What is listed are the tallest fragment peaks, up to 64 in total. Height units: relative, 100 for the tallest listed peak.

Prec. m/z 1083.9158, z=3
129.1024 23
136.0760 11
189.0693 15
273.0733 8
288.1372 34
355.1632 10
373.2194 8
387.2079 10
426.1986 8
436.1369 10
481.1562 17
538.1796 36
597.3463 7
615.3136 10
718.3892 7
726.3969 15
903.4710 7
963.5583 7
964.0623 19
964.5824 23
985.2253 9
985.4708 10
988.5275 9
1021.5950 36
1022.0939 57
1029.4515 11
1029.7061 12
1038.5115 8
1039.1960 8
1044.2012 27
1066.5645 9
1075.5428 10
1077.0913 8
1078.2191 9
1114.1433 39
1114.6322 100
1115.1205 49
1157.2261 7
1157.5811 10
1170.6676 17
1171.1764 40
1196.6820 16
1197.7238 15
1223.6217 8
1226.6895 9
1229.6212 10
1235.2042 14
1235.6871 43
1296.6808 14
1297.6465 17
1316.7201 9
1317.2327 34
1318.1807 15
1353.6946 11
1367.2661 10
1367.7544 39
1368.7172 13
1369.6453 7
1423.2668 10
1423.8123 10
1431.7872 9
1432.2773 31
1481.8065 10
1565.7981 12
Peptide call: GMVVETYEIGQ[+0.9840]PAAEHLVKGGGEVLVVLPTR (leaning, 70%)
Neutral mass: 3248.726 Da
Matched peaks: {"136.08": "imm. Y", "189.07": "b2", "288.14": "b3", "355.16": "GQ[+0.9840]PA internal", "373.22": "y3", "387.21": "b4", "964.06": "y19-18^2", "1021.60": "y20^2", "1022.09": "y20^2 13C", "1075.54": "b21-18^2", "1077.09": "y21-18^2", "1078.22": "prec-17^3", "1114.63": "y22^2", "1171.18": "y23^2", "1196.68": "y12", "1226.69": "y24-18^2", "1235.69": "y24^2", "1317.23": "y25^2", "1367.75": "y26^2", "1423.27": "y27-18^2", "1432.28": "y27^2", "1481.81": "y28^2"}

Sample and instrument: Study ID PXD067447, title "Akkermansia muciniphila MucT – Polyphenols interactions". The material is from Akkermansia muciniphila ATCC BAA-835. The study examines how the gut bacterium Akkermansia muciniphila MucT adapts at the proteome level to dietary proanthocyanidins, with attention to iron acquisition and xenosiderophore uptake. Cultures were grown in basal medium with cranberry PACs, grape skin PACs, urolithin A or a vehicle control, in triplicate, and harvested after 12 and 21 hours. Proteolysis was carried out with trypsin. Instrument: Orbitrap Exploris 480; fragmentation: HCD.